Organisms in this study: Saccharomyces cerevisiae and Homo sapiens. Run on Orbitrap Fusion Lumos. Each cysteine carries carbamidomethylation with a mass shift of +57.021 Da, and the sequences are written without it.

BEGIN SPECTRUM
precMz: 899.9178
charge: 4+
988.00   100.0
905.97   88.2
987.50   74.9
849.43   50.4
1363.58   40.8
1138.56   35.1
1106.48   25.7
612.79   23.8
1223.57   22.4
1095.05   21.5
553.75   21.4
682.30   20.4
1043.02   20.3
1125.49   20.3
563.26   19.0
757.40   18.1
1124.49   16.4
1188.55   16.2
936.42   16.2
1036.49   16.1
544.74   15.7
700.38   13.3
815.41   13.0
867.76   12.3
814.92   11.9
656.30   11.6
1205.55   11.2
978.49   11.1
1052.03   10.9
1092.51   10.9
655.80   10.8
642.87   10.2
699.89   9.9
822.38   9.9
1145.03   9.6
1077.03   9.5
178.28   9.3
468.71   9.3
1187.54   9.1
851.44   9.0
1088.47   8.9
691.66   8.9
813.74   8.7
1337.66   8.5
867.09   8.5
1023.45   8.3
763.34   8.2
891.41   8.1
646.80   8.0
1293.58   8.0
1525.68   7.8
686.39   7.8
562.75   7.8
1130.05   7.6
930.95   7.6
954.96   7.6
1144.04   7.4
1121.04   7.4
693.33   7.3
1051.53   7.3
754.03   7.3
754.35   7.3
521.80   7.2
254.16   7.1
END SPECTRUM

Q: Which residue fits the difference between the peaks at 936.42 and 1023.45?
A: The difference is 87.03, which corresponds to serine (S), residue mass 87.03.

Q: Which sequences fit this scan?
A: {"VNNDHINESTVSSQYLS(+79.97)DDNELSLRPATERI": 0.99}

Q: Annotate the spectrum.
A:
254.16	int. RP
468.71	b8^2
521.80	y9^2
553.75	b10-18^2
562.75	b10^2
642.87	y11^2
646.80	b12-18^2
655.80	b12^2
656.30	b12^2 isotope
686.39	y6
693.33	b6
699.89	y12^2
700.38	y12^2 isotope
754.35	b14-18^2
757.40	y13^2
763.34	b14^2
814.92	y14^2
815.41	y14^2 isotope
849.43	y15-98^2
905.97	y16-98^2
936.42	b8
954.96	y16^2
987.50	y17-98^2
988.00	y17-98^2 isotope
1023.45	b9
1036.49	y17^2
1051.53	y18-98^2
1052.03	y18-98^2 isotope
1095.05	y19-98^2
1106.48	b10-18
1124.49	b10
1125.49	b10 isotope
1138.56	y20-98^2
1144.04	y19^2
1187.54	y20^2
1205.55	b11-18
1223.57	b11
1293.58	b12-17
1525.68	b14

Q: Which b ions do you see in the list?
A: b6, b8, b9, b10, b11, b12 and b14.

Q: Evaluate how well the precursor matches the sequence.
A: Taking 899.9180 as the calculated m/z, the error equals -0.2 ppm.